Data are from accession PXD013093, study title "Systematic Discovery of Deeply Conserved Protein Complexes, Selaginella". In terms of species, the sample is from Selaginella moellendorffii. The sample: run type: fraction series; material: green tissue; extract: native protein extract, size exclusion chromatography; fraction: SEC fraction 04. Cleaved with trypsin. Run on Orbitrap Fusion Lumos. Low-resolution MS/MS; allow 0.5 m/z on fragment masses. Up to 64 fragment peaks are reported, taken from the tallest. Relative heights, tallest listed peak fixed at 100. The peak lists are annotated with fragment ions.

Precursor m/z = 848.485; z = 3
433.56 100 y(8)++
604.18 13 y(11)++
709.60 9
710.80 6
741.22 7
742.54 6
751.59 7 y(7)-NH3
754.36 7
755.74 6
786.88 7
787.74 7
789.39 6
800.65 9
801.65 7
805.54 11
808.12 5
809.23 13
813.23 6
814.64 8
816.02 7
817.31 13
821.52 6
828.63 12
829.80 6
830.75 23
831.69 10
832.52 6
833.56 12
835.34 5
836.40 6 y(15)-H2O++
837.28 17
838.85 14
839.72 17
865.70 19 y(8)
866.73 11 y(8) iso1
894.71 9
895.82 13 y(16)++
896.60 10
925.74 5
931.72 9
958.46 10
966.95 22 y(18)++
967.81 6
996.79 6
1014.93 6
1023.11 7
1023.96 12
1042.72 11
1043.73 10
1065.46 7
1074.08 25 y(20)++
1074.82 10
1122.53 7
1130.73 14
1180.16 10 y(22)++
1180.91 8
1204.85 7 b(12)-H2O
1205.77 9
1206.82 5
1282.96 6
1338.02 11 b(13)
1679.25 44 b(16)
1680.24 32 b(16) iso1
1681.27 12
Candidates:
1. GQVITIAATNRPDILDPALVRPGR (0.90)
Theoretical neutral mass: 2542.4344 Da; Share of listed intensity explained: 42%; Cleavages seen: 6 of 23; Neutral mass: 2542.433 Da